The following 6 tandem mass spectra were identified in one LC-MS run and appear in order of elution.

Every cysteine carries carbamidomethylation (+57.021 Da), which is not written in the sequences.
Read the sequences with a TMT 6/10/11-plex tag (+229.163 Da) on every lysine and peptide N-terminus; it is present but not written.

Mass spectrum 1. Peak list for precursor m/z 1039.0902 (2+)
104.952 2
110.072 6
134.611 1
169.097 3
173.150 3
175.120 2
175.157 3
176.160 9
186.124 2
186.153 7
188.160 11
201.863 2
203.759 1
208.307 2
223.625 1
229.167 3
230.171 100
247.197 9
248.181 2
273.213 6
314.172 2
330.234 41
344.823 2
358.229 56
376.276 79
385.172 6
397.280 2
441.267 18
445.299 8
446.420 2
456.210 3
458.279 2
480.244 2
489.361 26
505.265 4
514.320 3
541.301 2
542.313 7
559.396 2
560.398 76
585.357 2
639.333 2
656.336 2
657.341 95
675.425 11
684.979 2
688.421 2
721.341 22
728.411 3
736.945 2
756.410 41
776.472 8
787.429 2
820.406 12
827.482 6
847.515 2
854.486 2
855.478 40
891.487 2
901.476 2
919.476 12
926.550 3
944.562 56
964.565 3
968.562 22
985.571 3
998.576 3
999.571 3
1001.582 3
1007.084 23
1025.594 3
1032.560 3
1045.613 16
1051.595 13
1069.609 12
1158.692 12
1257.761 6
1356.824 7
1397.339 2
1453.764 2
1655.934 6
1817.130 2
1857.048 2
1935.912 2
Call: QM[Oxidation]TDVVLTPATDALK
Posterior probability: 99%
Chemical formula: C85[13C]8H159N19[15N]2O29S
Monoisotopic mass: 2076.1542 Da
Residues whose order the peaks leave open: T3-D4
Identified fragments:
mz,ion
376.28,y1
489.36,y2
560.40,y3
675.43,y4
776.47,y5
847.52,y6
944.56,y7
1045.61,y8
1158.69,y9
1257.76,y10
1356.82,y11
358.23,b1
505.27,b2
721.34,b4
820.41,b5
919.48,b6
1032.56,b7
926.55,y7-H2O
1655.93,y14-CH4SO
441.27,b2-CH4SO
542.31,b3-CH4SO
657.34,b4-CH4SO
756.41,b5-CH4SO
855.48,b6-CH4SO
968.56,b7-CH4SO
1069.61,b8-CH4SO
330.23,a1
891.49,a6
1007.08,prec-CH4SO++
169.10,internal-PA
314.17,internal-DVV
385.17,internal-PATD
456.21,internal-PATDA
230.17,whole tag

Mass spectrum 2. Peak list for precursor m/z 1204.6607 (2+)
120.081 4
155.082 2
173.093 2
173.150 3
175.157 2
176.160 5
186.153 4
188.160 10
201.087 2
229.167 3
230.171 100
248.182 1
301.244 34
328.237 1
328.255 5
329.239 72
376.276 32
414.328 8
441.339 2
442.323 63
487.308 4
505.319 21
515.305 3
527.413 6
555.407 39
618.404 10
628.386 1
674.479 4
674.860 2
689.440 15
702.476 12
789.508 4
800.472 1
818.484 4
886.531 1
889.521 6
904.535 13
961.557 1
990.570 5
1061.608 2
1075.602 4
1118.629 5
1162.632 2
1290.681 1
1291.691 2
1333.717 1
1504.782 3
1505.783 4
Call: VLLFSDGNSQGATAEAIEK
Posterior probability: 99%
Chemical formula: C100[13C]8H176N24[15N]2O35
Monoisotopic mass: 2407.3000 Da
Residues whose order the peaks leave open: none
Identified fragments:
mz,ion
376.28,y1
505.32,y2
618.40,y3
689.44,y4
818.48,y5
889.52,y6
990.57,y7
1061.61,y8
1118.63,y9
1333.72,y11
1504.78,y13
329.24,b1
442.32,b2
555.41,b3
702.48,b4
789.51,b5
904.54,b6
961.56,b7
1075.60,b8
1162.63,b9
1290.68,b10
487.31,y2-H2O
800.47,y5-H2O
886.53,b6-H2O
301.24,a1
414.33,a2
527.41,a3
674.48,a4
155.08,internal-AT-H2O
173.09,internal-AT
201.09,internal-AE
120.08,imm F
230.17,whole tag
1291.69,b10 isotope
1505.78,y13 isotope

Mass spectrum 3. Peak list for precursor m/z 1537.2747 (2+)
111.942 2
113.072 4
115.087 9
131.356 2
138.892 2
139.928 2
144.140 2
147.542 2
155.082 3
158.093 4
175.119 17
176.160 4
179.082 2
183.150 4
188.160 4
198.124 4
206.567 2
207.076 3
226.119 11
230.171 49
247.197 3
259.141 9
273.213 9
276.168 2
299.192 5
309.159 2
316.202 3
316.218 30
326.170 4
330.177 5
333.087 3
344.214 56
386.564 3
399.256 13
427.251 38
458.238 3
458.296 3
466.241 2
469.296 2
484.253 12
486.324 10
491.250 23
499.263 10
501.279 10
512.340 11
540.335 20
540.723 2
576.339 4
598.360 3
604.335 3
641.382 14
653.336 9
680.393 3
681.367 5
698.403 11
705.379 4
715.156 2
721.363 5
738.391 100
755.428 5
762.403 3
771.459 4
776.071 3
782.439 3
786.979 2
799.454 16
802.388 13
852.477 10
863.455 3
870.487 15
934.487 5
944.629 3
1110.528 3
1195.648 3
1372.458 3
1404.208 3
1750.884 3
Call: NM[Oxidation]ITGTAPLDGCILVVAANDGPM[Oxidation]PQTR
Posterior probability: 90%
Chemical formula: C126[13C]4H218N35[15N]O43S3
Monoisotopic mass: 3072.5245 Da
Residues whose order the peaks leave open: P8-D20, G21-M23, P24-Q25
Identified fragments:
mz,ion
175.12,y1
276.17,y2
501.28,y4
802.39,y7
344.21,b1
491.25,b2
604.34,b3
705.38,b4
762.40,b5
863.46,b6
934.49,b7
158.09,y1-NH3
259.14,y2-NH3
484.25,y4-NH3
681.37,y6-CH4SO
738.39,y7-CH4SO
1750.88,y17-CH4SO
427.25,b2-CH4SO
540.34,b3-CH4SO
641.38,b4-CH4SO
698.40,b5-CH4SO
799.45,b6-CH4SO
870.49,b7-CH4SO
1195.65,b10-CH4SO
316.22,a1
576.34,a3
326.17,internal-PLD
333.09,internal-DGC
230.17,whole tag

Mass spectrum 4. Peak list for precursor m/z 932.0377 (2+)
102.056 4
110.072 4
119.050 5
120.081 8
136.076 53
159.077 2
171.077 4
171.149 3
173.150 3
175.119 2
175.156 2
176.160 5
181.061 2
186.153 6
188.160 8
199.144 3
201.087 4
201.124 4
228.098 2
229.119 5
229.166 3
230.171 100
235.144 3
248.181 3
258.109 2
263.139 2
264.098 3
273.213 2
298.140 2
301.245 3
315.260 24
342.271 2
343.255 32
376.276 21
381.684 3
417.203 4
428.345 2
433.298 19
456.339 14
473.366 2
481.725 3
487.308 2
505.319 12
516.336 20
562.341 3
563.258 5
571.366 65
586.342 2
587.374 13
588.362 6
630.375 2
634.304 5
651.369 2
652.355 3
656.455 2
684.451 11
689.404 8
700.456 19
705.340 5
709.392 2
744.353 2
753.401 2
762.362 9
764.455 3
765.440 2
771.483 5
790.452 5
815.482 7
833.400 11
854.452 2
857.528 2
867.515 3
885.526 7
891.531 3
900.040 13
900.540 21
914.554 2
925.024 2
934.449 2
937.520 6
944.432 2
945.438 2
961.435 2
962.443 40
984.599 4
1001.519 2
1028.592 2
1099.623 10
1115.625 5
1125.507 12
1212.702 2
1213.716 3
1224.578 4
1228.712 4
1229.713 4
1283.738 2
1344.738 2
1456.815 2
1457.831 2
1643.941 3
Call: ILDISNVDLAM[Oxidation]GK
Posterior probability: 99%
Chemical formula: C76[13C]8H145N17[15N]2O25S
Monoisotopic mass: 1862.0589 Da
Residues whose order the peaks leave open: none
Identified fragments:
mz,ion
376.28,y1
433.30,y2
651.37,y4
764.46,y5
343.26,b1
456.34,b2
571.37,b3
684.45,b4
771.48,b5
885.53,b6
984.60,b7
1099.62,b8
1212.70,b9
1283.74,b10
516.34,y3-CH4SO
587.37,y4-CH4SO
700.46,y5-CH4SO
815.48,y6-CH4SO
914.55,y7-CH4SO
1028.59,y8-CH4SO
1115.63,y9-CH4SO
1228.71,y10-CH4SO
1456.82,y12-CH4SO
867.52,b6-H2O
315.26,a1
428.35,a2
656.46,a4
857.53,a6
900.04,prec-CH4SO++
230.17,whole tag
900.54,prec-CH4SO++ isotope
1213.72,b9 isotope
1229.71,y10-CH4SO isotope
1457.83,y12-CH4SO isotope

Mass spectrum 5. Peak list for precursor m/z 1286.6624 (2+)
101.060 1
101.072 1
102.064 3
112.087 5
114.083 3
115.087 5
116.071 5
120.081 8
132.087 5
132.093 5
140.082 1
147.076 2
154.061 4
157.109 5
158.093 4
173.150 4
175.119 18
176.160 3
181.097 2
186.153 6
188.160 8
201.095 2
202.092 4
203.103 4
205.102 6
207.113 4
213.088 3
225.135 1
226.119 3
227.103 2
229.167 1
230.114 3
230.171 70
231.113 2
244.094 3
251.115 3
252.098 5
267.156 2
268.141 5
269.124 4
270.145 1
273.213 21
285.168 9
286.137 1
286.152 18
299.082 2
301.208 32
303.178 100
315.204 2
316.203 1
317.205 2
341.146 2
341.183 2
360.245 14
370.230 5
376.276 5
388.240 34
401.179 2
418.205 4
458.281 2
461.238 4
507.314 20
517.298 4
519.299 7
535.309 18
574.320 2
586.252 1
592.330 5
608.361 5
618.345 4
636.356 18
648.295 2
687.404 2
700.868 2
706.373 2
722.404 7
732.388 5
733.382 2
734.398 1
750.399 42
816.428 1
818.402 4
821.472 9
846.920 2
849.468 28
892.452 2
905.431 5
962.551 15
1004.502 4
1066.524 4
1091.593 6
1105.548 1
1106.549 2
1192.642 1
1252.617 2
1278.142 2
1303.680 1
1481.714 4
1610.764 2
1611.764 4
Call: ASFTNVIETQFTVSGLTEDQR
Posterior probability: 99%
Chemical formula: C109[13C]4H179N28[15N]O39
Monoisotopic mass: 2571.3020 Da
Residues whose order the peaks leave open: G15-L16, T17-E18
Identified fragments:
mz,ion
175.12,y1
303.18,y2
418.21,y3
648.30,y5
818.40,y7
905.43,y8
1004.50,y9
1105.55,y10
1252.62,y11
1481.71,y13
1610.76,y14
301.21,b1
388.24,b2
535.31,b3
636.36,b4
750.40,b5
849.47,b6
962.55,b7
1091.59,b8
1192.64,b9
157.11,y1-H2O
158.09,y1-NH3
285.17,y2-H2O
286.15,y2-NH3
401.18,y3-NH3
370.23,b2-H2O
517.30,b3-H2O
618.35,b4-H2O
732.39,b5-H2O
1303.68,b10-NH3
273.21,a1
360.25,a2
507.31,a3
608.36,a4
722.40,a5
821.47,a6
1278.14,prec-NH3++
230.11,internal-TQ
244.09,internal-DQ
101.07,imm Q
112.09,imm R-NH3
120.08,imm F
230.17,whole tag
1106.55,y10 isotope
1611.76,y14 isotope

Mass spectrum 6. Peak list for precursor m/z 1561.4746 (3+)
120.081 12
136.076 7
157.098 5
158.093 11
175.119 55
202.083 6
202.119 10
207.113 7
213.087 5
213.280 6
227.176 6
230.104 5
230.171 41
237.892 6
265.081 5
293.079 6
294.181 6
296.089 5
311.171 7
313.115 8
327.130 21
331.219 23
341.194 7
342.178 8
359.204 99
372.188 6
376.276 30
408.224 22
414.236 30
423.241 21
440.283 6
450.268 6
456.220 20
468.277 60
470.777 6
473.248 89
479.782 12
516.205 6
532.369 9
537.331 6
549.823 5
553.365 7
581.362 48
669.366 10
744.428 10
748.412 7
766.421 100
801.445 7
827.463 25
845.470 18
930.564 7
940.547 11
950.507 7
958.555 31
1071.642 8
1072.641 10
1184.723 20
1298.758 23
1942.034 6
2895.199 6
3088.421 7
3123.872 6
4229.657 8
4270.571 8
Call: THLYTLILNPDNSFEILVDQSVVNSGNLLNDM[Oxidation]TPPVNPSR
Posterior probability: 90%
Chemical formula: C203[13C]4H330N53[15N]O67S
Monoisotopic mass: 4681.3901 Da
Residues whose order the peaks leave open: P10-T33, P35-V36, P38-S39
Identified fragments:
mz,ion
175.12,y1
359.20,y3
473.25,y4
669.37,y6
766.42,y7
331.22,b1
468.28,b2
581.36,b3
744.43,b4
845.47,b5
423.24,b5++
958.56,b6
479.78,b6++
1071.64,b7
1184.72,b8
1298.76,b9
158.09,y1-NH3
341.19,y3-H2O
342.18,y3-NH3
456.22,y4-NH3
748.41,y7-H2O
950.51,y9-CH4SO
450.27,b2-H2O
827.46,b5-H2O
414.24,b5-H2O++
940.55,b6-H2O
470.78,b6-H2O++
440.28,a2
553.37,a3
930.56,a6
202.08,internal-NS
213.09,internal-PD
227.18,internal-LI
294.18,internal-PPV
311.17,internal-PVN
327.13,internal-NPD
372.19,internal-SGNL
408.22,internal-PPVN
120.08,imm F
136.08,imm Y
230.17,whole tag
1072.64,b7 isotope

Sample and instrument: Source species: Mus musculus. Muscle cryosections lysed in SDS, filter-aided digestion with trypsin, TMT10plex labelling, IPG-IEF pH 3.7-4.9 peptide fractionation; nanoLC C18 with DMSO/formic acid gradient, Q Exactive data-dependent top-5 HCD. The sample: strain: C57BL/6 background; material: tibialis anterior muscle; health: mixed: healthy and Duchenne muscular dystrophy models; time: 80 weeks of age; multiplexed genotypes: wild type, mdx, mdx52 (3 mice each); fraction: IEF fraction 27. Proteins were subjected to digestion with trypsin. Instrument: Q Exactive, HCD.